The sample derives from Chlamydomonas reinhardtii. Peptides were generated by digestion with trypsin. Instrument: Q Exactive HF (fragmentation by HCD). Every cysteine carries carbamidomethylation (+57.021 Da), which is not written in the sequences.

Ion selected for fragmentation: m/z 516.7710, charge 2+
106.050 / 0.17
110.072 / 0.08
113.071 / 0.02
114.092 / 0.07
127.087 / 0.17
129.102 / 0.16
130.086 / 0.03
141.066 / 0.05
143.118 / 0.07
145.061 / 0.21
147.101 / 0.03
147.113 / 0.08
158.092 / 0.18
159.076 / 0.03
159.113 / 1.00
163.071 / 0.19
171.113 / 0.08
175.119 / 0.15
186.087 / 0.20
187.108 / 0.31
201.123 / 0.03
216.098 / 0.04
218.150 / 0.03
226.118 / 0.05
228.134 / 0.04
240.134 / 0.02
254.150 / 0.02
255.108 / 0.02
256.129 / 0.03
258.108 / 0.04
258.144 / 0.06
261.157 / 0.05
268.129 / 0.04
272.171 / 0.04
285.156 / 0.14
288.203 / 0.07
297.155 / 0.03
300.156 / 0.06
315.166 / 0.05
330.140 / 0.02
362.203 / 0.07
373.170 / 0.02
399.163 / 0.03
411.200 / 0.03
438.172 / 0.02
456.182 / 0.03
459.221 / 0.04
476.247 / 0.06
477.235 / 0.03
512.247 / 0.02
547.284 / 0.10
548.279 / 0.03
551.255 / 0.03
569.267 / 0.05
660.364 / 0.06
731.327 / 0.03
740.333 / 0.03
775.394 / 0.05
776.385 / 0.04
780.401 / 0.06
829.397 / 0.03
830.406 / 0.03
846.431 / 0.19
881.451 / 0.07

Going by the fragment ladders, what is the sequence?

Precursor m/z = 516.7710, charge = 2+, neutral mass = 1031.527 Da.

y-ion ladder, read starting at the C-terminus, from H2O plus a proton (19.018):
y1 147.113: +128.095 = K
y2 261.157: +114.044 = N
y3 362.203: +101.046 = T
y4 476.247: +114.044 = N
y5 547.284: +71.037 = A
y6 660.364: +113.080 = L/I
y7 775.394: +115.030 = D
y8 846.431: +71.037 = A
Intact peptide (MH+) less the final y ion: 186.10 = a gap (could be S + V, in either order)

b series, N-terminal end first, starting from the mass of a proton (1.007):
b2 187.108: +186.101 = a gap (could be S + V, in either order)
b3 258.144: +71.036 = A
b4 373.170: +115.026 = D

The steps fix <186.101>ADLANTNK, where a mass stands for residues that they leave open. I and L are not distinguished.

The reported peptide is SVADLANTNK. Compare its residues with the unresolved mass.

The gap of 186.101 is SV, calculated 186.100.
Peptide mass: 1031.525 Da (calculated).

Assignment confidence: 99%
Annotation: y1-H2O at 129.10, y1-NH3 at 130.09, int. VA-CO at 143.12, y1 at 147.11, int. AN-CO at 158.09, a2 at 159.11, int. VA at 171.11, int. AN at 186.09, b2 at 187.11, int. NT at 216.10, b3-H2O at 240.13, b3 at 258.14, y2 at 261.16, int. ADL at 300.16, int. NTN at 330.14, y3 at 362.20, b4 at 373.17, y4-NH3 at 459.22, y4 at 476.25, y5 at 547.28, y6 at 660.36, y7 at 775.39, y8-NH3 at 829.40, y8 at 846.43